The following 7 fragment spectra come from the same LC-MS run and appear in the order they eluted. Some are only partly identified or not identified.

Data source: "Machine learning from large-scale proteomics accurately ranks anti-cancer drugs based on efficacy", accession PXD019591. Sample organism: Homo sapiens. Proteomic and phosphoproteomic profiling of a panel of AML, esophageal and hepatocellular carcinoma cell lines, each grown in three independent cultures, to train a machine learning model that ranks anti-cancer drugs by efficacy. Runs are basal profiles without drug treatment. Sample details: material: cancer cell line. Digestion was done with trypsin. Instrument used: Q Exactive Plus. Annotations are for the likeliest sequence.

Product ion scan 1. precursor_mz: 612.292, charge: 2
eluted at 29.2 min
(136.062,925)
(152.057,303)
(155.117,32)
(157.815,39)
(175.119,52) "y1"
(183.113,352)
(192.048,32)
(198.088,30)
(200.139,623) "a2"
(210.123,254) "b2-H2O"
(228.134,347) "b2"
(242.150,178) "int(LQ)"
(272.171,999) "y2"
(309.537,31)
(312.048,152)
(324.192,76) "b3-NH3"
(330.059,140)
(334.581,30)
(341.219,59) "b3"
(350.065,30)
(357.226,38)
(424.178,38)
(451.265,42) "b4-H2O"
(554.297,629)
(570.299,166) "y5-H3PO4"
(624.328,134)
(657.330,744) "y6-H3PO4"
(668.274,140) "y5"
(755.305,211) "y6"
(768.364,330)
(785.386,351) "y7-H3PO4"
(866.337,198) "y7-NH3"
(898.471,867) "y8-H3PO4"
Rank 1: QVLQSTQS(+79.97)PR
Match confidence: 0.90
Lower-ranked matches: QVLQST(+79.97)QSPR, 0.05
The fragments leave the site open.
Bond coverage: 6 of 9; Organism: Homo sapiens

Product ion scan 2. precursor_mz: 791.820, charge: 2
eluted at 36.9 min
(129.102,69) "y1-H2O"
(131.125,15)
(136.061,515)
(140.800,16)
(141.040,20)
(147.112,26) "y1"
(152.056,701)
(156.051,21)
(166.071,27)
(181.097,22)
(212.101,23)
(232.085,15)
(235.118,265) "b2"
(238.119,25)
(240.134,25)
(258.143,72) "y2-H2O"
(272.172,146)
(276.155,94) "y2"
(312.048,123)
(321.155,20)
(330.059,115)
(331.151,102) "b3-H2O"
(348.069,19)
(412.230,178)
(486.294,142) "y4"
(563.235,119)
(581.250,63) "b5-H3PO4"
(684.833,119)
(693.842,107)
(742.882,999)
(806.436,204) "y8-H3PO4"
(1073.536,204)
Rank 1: HPNYS(+79.97)PPGS(+79.97)PIEK
Match confidence: 0.90
Bond coverage: 4 of 12; Organism: Homo sapiens

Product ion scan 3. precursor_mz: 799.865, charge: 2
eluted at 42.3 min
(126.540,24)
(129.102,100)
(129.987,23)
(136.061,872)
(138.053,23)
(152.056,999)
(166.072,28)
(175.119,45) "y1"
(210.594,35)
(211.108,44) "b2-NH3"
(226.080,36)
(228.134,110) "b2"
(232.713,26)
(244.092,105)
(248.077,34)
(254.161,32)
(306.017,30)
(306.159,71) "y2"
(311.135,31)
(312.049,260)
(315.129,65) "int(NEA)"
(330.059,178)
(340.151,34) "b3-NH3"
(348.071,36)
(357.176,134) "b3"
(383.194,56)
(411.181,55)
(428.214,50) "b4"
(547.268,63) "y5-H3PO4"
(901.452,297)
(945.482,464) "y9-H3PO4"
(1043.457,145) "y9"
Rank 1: LNEAQPSTIATS(+79.97)MR
Match confidence: 0.65
Lower-ranked matches: LNEAQPSTIAT(+79.97)SMR, 0.25
The fragments leave the site open.
Organism: Homo sapiens

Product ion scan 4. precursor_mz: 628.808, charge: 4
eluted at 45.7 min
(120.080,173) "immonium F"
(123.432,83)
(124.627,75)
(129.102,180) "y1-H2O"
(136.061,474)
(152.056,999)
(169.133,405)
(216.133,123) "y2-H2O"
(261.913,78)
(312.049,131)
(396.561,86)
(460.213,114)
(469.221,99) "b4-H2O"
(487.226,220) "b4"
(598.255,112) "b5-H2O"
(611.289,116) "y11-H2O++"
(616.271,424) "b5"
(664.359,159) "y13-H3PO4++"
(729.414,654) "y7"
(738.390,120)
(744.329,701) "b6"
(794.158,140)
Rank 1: HTTFEQPVFSVSKQS(+79.97)PPISTSK
Match confidence: 0.45
Lower-ranked matches: HTTFEQPVFS(+79.97)VSKQSPPISTSK, 0.05; HTTFEQPVFSVS(+79.97)KQSPPISTSK, 0.05
The fragments leave the site open.

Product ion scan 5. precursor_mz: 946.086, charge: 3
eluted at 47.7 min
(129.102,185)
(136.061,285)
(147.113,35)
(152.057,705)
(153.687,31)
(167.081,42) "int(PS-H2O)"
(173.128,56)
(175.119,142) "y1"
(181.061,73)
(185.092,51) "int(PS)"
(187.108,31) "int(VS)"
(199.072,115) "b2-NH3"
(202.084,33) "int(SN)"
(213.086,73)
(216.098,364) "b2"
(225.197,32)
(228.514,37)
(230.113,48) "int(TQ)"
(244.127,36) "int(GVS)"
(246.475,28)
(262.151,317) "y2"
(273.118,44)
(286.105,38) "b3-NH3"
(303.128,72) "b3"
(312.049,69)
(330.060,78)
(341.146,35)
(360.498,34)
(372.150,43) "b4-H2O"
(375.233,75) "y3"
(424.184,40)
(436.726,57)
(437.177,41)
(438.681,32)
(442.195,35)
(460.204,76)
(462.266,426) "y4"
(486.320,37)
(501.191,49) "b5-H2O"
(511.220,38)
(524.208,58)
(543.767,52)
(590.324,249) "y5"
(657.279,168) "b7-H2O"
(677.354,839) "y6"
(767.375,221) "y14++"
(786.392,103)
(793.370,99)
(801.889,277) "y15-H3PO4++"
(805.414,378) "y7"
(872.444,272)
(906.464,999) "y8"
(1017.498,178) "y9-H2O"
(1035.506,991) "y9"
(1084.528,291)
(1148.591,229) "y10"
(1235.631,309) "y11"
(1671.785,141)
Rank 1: SQSSEGVSSLSSS(+79.97)PSNSLETQSQSLSR
Match confidence: 0.80
Lower-ranked matches: SQSS(+79.97)EGVSSLSSSPSNSLETQSQSLSR, 0.05
The fragments leave the site open.
Organism: Homo sapiens

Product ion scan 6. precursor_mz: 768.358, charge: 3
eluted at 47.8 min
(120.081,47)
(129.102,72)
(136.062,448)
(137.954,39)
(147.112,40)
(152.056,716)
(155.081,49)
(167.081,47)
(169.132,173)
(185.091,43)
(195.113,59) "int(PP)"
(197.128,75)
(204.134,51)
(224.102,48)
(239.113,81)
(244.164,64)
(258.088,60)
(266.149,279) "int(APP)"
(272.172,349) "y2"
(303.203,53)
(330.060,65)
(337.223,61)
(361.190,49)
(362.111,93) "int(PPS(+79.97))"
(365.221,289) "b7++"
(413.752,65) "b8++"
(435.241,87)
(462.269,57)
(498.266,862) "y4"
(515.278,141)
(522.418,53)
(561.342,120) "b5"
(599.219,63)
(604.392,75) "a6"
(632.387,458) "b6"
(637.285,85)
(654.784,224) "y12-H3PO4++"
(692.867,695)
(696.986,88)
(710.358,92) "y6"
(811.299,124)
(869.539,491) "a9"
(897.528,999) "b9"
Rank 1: RPPPLAPPAPPS(+79.97)PAS(+79.97)PDPEPR
Match confidence: 0.90
Bond coverage: 8 of 20; Organism: Homo sapiens

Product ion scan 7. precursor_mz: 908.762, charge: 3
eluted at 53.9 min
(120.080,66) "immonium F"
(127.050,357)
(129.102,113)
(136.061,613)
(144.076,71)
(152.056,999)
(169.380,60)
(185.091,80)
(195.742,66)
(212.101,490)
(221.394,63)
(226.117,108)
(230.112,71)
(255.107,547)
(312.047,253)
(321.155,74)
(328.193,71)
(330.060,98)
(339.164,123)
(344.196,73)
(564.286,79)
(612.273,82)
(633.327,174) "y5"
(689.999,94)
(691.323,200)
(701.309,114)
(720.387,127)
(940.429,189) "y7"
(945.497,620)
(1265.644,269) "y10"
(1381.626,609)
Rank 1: S(+79.97)PREYYVQQEVIVLFC(+57.02)ETVER
Match confidence: 0.55